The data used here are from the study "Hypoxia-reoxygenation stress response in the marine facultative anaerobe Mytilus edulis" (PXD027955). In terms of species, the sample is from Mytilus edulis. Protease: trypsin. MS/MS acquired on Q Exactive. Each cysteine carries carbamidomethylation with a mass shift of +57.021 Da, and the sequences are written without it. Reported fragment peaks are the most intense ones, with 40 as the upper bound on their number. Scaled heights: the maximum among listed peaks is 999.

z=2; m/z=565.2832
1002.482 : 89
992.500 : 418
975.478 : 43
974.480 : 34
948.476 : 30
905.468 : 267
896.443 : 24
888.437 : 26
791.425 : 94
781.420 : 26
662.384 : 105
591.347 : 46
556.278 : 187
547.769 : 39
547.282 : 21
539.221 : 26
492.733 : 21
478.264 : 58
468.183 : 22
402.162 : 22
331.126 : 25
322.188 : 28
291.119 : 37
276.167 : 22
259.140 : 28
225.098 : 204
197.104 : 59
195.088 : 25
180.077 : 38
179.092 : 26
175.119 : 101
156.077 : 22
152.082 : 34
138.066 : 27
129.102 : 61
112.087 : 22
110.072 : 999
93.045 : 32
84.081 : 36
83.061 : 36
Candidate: HSNEAITTTR, 99%
Theoretical neutral mass: 1128.5523 Da
Error: -0.4 ppm
Explained intensity: 80%
Protein match: CYFIP (MEDL_13095, A0A8S3QUP6)
Explained peaks:
175.119 y1
276.167 y2
478.264 y4
591.347 y5
662.384 y6
791.425 y7
905.468 y8
992.500 y9
225.098 b2
468.183 b4
539.221 b5
259.140 y2-NH3
888.437 y8-NH3
975.478 y9-NH3
197.104 a2
556.278 prec-H2O++
331.126 internal-SNE
402.162 internal-SNEA
110.072 immonium H
112.087 immonium R-NH3